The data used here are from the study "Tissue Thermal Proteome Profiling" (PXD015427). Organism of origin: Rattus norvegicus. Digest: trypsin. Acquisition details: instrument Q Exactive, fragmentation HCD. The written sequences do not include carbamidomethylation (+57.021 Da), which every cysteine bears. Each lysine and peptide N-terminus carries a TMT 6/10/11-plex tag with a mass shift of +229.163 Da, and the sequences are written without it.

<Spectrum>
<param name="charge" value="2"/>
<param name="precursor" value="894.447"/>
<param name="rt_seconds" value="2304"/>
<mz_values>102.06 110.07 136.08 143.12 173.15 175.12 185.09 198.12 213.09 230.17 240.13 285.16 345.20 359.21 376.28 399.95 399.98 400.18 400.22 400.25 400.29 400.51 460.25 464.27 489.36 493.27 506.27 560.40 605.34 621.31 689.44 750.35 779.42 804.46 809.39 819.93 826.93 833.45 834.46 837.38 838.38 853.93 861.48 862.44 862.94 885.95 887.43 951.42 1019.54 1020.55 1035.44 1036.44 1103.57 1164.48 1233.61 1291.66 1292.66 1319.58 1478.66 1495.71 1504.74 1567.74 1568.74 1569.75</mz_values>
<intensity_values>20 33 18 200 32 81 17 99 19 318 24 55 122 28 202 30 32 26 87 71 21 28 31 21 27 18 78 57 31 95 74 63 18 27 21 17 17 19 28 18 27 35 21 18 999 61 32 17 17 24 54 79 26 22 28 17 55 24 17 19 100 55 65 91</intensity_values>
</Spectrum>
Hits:
  DFEESM[Oxidation]DEALK | 99%
Elemental formula: C71[13C]8H124N14[15N]2O28S
Backbone bonds with an ion: 9 of 10
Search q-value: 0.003
Measured neutral mass: 1786.879 Da
Marked peaks:
102.06  imm. E
230.17  whole tag
345.20  b1+
376.28  y1+
464.27  a2+
489.36  y2+
560.40  y3+
621.31  b3+
689.44  y4+
750.35  b4+
804.46  y5+
809.39  a5+
837.38  b5+
1035.44  b7-CH4SO+
1103.57  y8-CH4SO+
1164.48  b8-CH4SO+